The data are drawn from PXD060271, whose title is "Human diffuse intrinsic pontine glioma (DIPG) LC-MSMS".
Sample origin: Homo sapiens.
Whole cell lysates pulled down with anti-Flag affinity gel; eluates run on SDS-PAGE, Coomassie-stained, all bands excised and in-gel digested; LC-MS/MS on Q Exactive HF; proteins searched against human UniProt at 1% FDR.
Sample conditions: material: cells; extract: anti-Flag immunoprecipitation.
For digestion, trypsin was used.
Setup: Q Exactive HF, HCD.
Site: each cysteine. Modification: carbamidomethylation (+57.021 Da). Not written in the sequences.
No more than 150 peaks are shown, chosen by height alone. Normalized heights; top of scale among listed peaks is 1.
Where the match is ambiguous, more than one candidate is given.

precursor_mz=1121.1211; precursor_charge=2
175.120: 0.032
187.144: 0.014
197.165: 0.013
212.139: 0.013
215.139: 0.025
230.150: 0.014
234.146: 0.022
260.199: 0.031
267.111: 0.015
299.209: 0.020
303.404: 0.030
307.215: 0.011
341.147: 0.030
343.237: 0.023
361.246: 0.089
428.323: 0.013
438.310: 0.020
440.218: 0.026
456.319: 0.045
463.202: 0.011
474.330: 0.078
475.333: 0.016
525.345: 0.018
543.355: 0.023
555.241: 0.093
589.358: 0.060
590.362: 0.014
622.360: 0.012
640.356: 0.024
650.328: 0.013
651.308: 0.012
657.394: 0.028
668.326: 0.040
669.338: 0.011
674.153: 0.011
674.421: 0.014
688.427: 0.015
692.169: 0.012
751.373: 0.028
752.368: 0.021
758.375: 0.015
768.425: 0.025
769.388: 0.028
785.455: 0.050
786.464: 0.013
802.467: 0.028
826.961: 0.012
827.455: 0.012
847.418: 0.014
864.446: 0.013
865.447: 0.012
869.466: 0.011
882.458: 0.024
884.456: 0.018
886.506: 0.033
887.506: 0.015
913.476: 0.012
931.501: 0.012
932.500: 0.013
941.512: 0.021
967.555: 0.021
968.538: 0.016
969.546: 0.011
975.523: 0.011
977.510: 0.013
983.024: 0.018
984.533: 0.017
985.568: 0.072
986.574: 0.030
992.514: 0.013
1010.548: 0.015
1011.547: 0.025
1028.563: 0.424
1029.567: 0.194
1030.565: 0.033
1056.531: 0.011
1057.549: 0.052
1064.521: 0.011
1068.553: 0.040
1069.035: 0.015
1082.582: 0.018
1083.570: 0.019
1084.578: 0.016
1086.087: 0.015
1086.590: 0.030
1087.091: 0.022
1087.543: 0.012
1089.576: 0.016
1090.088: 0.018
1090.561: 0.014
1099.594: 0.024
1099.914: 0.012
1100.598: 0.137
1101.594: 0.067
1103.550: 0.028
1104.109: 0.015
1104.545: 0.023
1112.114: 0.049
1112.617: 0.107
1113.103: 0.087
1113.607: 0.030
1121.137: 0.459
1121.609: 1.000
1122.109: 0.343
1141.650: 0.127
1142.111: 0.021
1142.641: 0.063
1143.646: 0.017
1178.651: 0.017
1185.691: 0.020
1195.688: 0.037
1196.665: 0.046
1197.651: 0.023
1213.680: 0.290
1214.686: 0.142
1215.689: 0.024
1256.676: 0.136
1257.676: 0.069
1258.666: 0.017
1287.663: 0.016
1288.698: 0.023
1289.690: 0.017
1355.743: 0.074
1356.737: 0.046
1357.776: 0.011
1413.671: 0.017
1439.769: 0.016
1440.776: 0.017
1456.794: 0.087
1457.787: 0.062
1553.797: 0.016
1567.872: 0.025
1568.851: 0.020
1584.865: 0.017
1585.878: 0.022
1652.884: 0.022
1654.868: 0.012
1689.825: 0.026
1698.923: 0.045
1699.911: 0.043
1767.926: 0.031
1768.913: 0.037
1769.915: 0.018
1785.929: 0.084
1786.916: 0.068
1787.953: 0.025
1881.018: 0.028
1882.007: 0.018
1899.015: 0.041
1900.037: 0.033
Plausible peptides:
- KTILSNQTVDIPENVDITLK	almost certain
Modifications: none | Formula: C98H169N25O34 | Monoisotopic mass: 2240.2264 Da | Mass error: +0.6 ppm | Explained intensity: 53% | Backbone bonds with an ion: 17 of 19 | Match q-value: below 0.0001 | Organism: Homo sapiens | Order not fixed by the main ion series: K1-T2, L19-K20
Explained peaks: 187.144: internal TI-CO; 212.139: b2-H2O; 215.139: internal TI; 230.150: b2; 260.199: y2; 341.147: internal PEN; 343.237: b3; 361.246: y3; 428.323: a4; 438.310: b4-H2O; 440.218: internal PENV; 456.319: b4; 474.330: y4; 475.333: y4 isotope; 525.345: b5-H2O; 543.355: b5; 555.241: internal PENVD; 589.358: y5; 590.362: y5 isotope; 657.394: b6; 668.326: internal PENVDI; 688.427: y6; 768.425: b7-NH3; 785.455: b7; 786.464: b7 isotope; 802.467: y7; 826.961: b15^2; 869.466: b8-NH3; 884.456: b16^2; 886.506: b8; 887.506: b8 isotope; 931.501: y8; 932.500: b17-NH3^2; 967.555: b9-H2O; 968.538: b9-NH3; 969.546: b9-NH3 isotope; 983.024: b18-NH3^2; 985.568: b9; 986.574: b9 isotope; 1010.548: y9-H2O; 1011.547: y9-NH3; 1028.563: y9; 1029.567: y9 isotope; 1030.565: y9 2nd isotope; 1082.582: b10-H2O; 1083.570: b10-NH3; 1084.578: b10-NH3 isotope; 1100.598: b10; 1101.594: b10 isotope; 1112.114: prec-H2O^2; 1112.617: prec-NH3^2; 1141.650: y10; 1185.691: a11; 1195.688: b11-H2O; 1196.665: b11-NH3; 1213.680: b11; 1214.686: b11 isotope; 1215.689: b11 2nd isotope; 1256.676: y11; 1257.676: y11 isotope; 1355.743: y12; 1356.737: y12 isotope; 1439.769: b13; 1440.776: b13 isotope; 1456.794: y13; 1457.787: y13 isotope; 1584.865: y14; 1585.878: y14 isotope; 1652.884: b15; 1767.926: b16; 1768.913: y16-NH3; 1769.915: y16-NH3 isotope; 1785.929: y16; 1881.018: b17; 1882.007: b17 isotope; 1899.015: y17